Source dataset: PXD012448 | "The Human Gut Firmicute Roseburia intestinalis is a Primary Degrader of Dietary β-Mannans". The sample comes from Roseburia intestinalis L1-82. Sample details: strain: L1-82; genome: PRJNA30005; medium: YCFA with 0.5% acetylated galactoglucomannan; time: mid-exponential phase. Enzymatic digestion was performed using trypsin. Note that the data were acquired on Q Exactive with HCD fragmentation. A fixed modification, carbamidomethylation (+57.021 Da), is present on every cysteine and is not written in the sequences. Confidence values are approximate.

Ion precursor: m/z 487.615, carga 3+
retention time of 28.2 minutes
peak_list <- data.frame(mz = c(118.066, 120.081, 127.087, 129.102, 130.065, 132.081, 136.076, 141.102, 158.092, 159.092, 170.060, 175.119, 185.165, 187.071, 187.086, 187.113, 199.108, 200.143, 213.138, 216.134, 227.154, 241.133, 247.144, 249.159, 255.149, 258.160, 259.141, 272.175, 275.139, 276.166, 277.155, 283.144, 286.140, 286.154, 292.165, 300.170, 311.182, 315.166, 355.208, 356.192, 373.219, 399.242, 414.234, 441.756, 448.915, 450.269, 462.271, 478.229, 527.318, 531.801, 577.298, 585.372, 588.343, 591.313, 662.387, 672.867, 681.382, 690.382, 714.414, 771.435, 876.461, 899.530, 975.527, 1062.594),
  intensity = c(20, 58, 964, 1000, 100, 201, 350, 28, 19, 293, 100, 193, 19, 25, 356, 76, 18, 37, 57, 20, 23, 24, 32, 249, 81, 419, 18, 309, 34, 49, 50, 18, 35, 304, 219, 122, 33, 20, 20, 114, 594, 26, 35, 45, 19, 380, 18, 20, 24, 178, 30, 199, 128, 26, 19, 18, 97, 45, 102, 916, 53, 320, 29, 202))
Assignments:
175.119  y1 +R
276.166  y2 +T
373.219  y3 +P
187.113  y3^2
585.372  y5 +VL
714.414  y6 +E
771.435  y7 +G
899.530  y8 +K
450.269  y8^2
1062.594  y9 +Y
531.801  y9^2
588.343  y10^2 +I
681.382  y11^2 +W
286.154  b2 +VW
399.242  b3 +I
876.461  b7
975.527  b8 +V
158.092  y1-17
259.141  y2-17
355.208  y3-18
356.192  y3-17
441.756  y8-17^2
672.867  y11-17^2
258.160  a2
187.071  GE internal
199.108  PT internal
249.159  IY-28 internal
272.175  WI-28 internal
277.155  IY internal
286.140  GEV internal
292.165  YK internal
300.170  WI internal
315.166  KGE internal
414.234  KGEV internal
462.271  IYKG internal
478.229  YKGE internal
136.076  immonium Y
159.092  immonium W
Peptide call: VWIYKGEVLPTR
Estimated probability: 0.99
Next best: none in contention
Elemental formula: C70H109N17O17
Calculated mass: 1459.8187 Da
Intensity explained: 65%
Bond coverage: 11 of 11
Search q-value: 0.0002
Observed mass: 1459.823 Da